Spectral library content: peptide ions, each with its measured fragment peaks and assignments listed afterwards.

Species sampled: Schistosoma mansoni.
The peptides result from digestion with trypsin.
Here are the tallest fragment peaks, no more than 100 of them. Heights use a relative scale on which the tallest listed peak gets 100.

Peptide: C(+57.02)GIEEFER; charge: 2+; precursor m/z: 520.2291
72.081 : 7,
72.087 : 1,
73.047 : 1,
80.785 : 1,
80.790 : 4,
80.793 : 1,
84.045 : 4 "Imm-E-H2O",
84.081 : 6,
86.097 : 87 "Imm-L/I",
90.002 : 1,
99.056 : 8,
101.071 : 2,
102.055 : 5 "Imm-E",
112.638 : 1,
116.017 : 3,
116.071 : 2,
120.081 : 7 "Imm-F",
127.050 : 23,
129.102 : 6,
130.086 : 1,
131.118 : 2,
133.043 : 29 "a1",
136.076 : 2,
143.118 : 5,
145.043 : 4,
147.113 : 1,
157.133 : 2,
158.092 : 2 "y1-NH3",
167.056 : 1,
173.038 : 4,
173.128 : 1,
175.119 : 23 "y1",
179.049 : 11,
189.087 : 2,
190.065 : 11 "a2",
198.702 : 5,
200.049 : 5 "b2-H2O",
201.033 : 5,
201.124 : 3,
214.119 : 1,
215.139 : 3 "internal-IE-CO",
218.059 : 50 "b2",
228.133 : 1,
229.118 : 5,
232.111 : 2,
243.133 : 1 "internal-IE",
244.166 : 5,
259.093 : 3 "internal-EE",
269.125 : 2,
277.118 : 2 "internal-EF",
285.138 : 2,
286.123 : 5,
287.136 : 2 "y2-NH3",
292.132 : 6,
299.061 : 5,
303.148 : 10 "a3",
304.162 : 4 "y2",
314.117 : 2,
331.143 : 22 "b3",
367.472 : 1,
367.740 : 1,
374.149 : 1,
406.160 : 1 "internal-EEF",
434.204 : 6 "y3-NH3",
451.230 : 26 "y3",
477.507 : 1,
562.263 : 7 "y4-H2O",
580.273 : 39 "y4",
599.116 : 7,
605.034 : 1,
653.800 : 2,
654.818 : 2,
673.296 : 3,
691.305 : 27 "y5-H2O",
709.315 : 100 "y5",
737.397 : 2,
822.399 : 36 "y6",
842.193 : 1,
879.421 : 36 "y7",
1062.065 : 2,
1079.760 : 2
P(correct): 99%

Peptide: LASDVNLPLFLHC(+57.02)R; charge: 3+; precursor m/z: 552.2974
116.071 : 11,
120.081 : 28 "Imm-F",
127.087 : 2,
129.102 : 6,
130.086 : 2,
133.043 : 5 "Imm-C(cam)",
136.076 : 7,
143.118 : 1,
147.113 : 3,
157.061 : 2,
157.134 : 16 "a2",
158.093 : 1 "y1-NH3",
159.092 : 6,
169.097 : 2,
175.072 : 1 "internal-SD-CO",
175.119 : 12 "y1",
183.114 : 1,
183.150 : 5 "internal-LP-CO",
185.129 : 9 "b2",
187.054 : 1,
187.108 : 3 "internal-DV-CO",
197.129 : 1,
200.140 : 5 "internal-NL-CO",
201.124 : 5,
203.067 : 5 "internal-SD",
211.145 : 4 "internal-LP",
214.119 : 6 "internal-VN",
215.103 : 2 "internal-DV",
219.149 : 10,
226.119 : 2,
228.135 : 1 "internal-NL",
232.141 : 2,
247.144 : 11,
256.094 : 1 "internal-ASD-H2O",
263.140 : 2,
274.104 : 6 "internal-ASD",
276.065 : 6,
286.123 : 3,
302.135 : 3 "internal-SDV",
304.162 : 4,
314.118 : 4,
327.202 : 1 "internal-VNL",
329.146 : 3 "internal-DVN",
335.151 : 4 "y2",
358.213 : 1 "internal-PLF",
375.134 : 3,
391.234 : 6,
397.251 : 1,
416.179 : 4 "internal-SDVN",
417.246 : 8,
450.248 : 1,
455.184 : 3 "y3-NH3",
472.211 : 7 "y3",
473.285 : 1,
516.315 : 10,
527.261 : 1,
527.331 : 5,
529.263 : 2,
570.335 : 15,
571.289 : 1,
585.294 : 8 "y4",
589.174 : 1,
600.303 : 2 "b6",
614.314 : 1,
631.340 : 17,
640.346 : 2,
678.338 : 4,
698.361 : 2,
715.335 : 1 "y5-NH3",
731.448 : 2,
732.362 : 18 "y5",
739.402 : 1,
740.393 : 1,
756.413 : 5,
757.417 : 11,
791.372 : 26,
811.441 : 3,
813.402 : 9,
841.398 : 8,
845.446 : 9 "y6",
855.481 : 2,
856.488 : 12,
873.394 : 2,
925.471 : 4 "y7-NH3",
942.498 : 100 "y7",
960.477 : 14,
988.469 : 2,
1055.586 : 8 "y8",
1169.621 : 8 "y9",
1588.796 : 5
P(correct): 99%